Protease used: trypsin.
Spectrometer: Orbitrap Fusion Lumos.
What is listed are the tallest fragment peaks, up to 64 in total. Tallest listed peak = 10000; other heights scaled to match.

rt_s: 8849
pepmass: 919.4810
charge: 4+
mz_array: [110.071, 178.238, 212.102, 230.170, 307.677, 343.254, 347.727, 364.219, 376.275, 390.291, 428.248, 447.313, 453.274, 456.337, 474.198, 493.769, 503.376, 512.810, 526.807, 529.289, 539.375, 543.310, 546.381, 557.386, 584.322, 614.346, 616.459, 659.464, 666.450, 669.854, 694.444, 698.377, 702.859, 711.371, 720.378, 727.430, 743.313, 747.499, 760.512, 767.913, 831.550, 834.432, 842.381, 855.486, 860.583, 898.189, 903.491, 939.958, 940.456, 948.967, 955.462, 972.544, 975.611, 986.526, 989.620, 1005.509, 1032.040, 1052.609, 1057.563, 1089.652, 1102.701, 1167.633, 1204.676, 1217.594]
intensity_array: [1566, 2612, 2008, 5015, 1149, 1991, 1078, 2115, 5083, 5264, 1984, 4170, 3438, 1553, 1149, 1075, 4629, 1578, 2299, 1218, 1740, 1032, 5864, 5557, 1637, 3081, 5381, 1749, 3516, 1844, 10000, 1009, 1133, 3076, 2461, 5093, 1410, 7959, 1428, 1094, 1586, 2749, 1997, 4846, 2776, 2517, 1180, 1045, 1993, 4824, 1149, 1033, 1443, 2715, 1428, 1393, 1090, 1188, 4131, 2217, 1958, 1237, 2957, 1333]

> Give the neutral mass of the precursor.
A neutral mass of 3673.895 Da follows from (m/z − 1.00728) × 4.

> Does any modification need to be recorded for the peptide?
Yes, this peptide carries a TMT 6/10/11-plex tag on the N-terminus, carbamidomethylation on C9, carbamidomethylation on C17 and a TMT 6/10/11-plex tag on K31.

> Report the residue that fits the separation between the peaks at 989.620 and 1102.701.
Gap of 113.081 observed, consistent with residue mass 113.084 for leucine or isoleucine (L/I).

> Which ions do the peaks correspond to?
376.275 [y(1) +K[+229.1629]]; 447.313 [y(2) +A]; 546.381 [y(3) +V]; 659.464 [y(4) +I]; 760.512 [y(5) +T]; 831.550 [y(6) +A]; 989.620 [y(8) +SA]; 1102.701 [y(9) +L]; 972.544 [y(17)²⁺]; 543.310 [b(3) +[+229.1629]-ANQ]; 614.346 [b(4) +A]; 727.430 [b(5) +I]; 855.486 [b(6) +Q]; 986.526 [b(7) +M]; 1057.563 [b(8) +A]; 1217.594 [b(9) +C[+57.0215]]; 428.248 [int(QVLS)]; 230.170 [whole tag]

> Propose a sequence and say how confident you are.
1) [+229.1629]-ANQAIQMAC[+57.0215]QSLGEPGC[+57.0215]TQAQVLSAATIVAK[+229.1629] (confidence 99%)

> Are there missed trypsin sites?
The peptide contains none.

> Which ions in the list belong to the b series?
b3, b4, b5, b6, b7, b8 and b9.

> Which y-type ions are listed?
y1, y2, y3, y4, y5, y6, y8, y9 and y17.

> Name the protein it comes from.
Talin 1 (TLN1, A0ABI7X3Y4), residues 1487 to 1517.